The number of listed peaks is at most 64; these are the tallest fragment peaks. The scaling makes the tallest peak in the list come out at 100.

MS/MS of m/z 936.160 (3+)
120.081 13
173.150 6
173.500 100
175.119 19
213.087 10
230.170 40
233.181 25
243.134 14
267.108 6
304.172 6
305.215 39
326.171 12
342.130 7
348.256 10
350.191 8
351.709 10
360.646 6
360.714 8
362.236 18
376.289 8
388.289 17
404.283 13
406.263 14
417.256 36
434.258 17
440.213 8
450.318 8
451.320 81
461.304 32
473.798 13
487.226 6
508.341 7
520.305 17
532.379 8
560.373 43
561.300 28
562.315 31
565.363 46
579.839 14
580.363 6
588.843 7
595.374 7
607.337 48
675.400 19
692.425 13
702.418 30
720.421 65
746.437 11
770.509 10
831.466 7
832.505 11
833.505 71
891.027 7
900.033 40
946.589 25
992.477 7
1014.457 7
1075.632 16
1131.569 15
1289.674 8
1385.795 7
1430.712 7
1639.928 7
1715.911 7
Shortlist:
  [+304.2071]-TNSILLETEAADLGNEEHNK[+304.2071] | 99%
Modified residues: a TMTpro tag on the N-terminus and a TMTpro tag on K20
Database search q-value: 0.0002
From protein: Trafficking kinesin protein 1 (Trak1, A0A8I6AI05)
Residues: 489-508
Organism: Rattus norvegicus
Residues whose order the peaks leave open: T8-A10, A11-L13, G14-E16
Peak labels: whole tag 305.215; b1 406.263; y1 451.320; b2 520.305; y2 565.363; b3 607.337; a4 692.425; y3 702.418; b4 720.421; y4 831.466; b5 833.505; b6 946.589; b7 1075.632; y7 1131.569; y10 1430.712; b14-NH3 1715.911

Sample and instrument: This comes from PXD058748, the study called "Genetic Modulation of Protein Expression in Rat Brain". The sample derives from Rattus norvegicus. Experimental condition: material: whole brain. Digestion of the proteins employed trypsin. Mass spectrometer: Orbitrap Fusion. Fragmentation method: HCD.